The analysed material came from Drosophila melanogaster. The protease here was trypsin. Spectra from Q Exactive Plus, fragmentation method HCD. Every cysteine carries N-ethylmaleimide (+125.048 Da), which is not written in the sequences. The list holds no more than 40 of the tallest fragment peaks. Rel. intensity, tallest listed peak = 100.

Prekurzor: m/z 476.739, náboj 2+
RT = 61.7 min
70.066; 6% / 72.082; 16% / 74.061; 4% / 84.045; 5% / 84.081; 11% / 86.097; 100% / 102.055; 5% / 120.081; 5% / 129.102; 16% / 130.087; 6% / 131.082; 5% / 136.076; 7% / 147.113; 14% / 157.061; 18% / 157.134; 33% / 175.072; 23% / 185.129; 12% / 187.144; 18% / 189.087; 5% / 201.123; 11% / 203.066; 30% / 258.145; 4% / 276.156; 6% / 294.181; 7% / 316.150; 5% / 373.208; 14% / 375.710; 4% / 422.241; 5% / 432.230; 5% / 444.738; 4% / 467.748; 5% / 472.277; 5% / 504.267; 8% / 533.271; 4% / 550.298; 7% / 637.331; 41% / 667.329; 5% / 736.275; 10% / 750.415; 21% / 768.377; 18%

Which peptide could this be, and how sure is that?
SDLSQQFK (confidence 99%)

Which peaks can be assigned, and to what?
147.113 [y1], 294.181 [y2], 422.241 [y3], 550.298 [y4], 637.331 [y5], 750.415 [y6], 375.710 [y6²⁺], 203.066 [b2], 316.150 [b3], 129.102 [y1-H2O], 130.087 [y1-NH3], 533.271 [y4-NH3], 175.072 [a2], 201.123 [int LS], 84.045 [immonium Q-NH3], 84.081 [immonium K-NH3], 86.097 [immonium L/I], 120.081 [immonium F]